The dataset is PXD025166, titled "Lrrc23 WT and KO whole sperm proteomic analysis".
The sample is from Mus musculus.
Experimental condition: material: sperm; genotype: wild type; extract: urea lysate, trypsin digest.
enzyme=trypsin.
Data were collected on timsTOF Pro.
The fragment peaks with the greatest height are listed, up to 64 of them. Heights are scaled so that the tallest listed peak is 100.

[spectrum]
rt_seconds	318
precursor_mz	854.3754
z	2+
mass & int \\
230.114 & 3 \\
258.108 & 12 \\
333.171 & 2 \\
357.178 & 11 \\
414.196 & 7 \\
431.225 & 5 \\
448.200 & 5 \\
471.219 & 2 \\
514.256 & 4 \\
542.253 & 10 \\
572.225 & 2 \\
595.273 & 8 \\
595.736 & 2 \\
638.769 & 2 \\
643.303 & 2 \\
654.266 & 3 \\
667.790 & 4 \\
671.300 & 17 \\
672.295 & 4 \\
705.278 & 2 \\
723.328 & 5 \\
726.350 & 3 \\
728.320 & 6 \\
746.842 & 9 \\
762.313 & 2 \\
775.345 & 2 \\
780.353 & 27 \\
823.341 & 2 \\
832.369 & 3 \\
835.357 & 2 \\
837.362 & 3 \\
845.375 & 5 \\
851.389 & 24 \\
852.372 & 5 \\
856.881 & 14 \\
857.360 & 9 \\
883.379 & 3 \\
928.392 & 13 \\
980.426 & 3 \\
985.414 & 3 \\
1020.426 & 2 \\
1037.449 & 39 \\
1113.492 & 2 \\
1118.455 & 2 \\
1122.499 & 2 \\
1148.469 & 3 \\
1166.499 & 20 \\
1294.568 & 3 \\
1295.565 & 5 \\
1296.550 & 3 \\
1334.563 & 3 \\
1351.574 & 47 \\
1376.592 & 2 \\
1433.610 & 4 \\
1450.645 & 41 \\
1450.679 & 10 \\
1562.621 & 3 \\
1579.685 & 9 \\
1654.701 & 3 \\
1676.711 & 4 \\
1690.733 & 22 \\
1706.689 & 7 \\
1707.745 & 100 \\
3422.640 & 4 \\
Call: [Carbamidomethyl]-AEVGQEGEAGQFDGEK - moderate, 80%
Peaks accounted for: [(230.114, "a2"), (258.108, "b2"), (333.171, "y3"), (357.178, "b3"), (414.196, "b4"), (448.200, "y4"), (542.253, "b5"), (595.273, "y5"), (638.769, "y12-18(2+)"), (643.303, "a6"), (654.266, "b6-17"), (667.790, "y13-17(2+)"), (671.300, "b6"), (723.328, "y6"), (728.320, "b7"), (780.353, "y7"), (845.375, "parent-18(2+)"), (851.389, "y8"), (857.360, "b8"), (928.392, "b9"), (980.426, "y9"), (985.414, "b10"), (1020.426, "y10-17"), (1037.449, "y10"), (1113.492, "b11"), (1148.469, "y11-18"), (1166.499, "y11"), (1294.568, "y12"), (1334.563, "y13-17"), (1351.574, "y13"), (1433.610, "y14-17"), (1450.645, "y14"), (1579.685, "y15"), (1707.745, "parent")]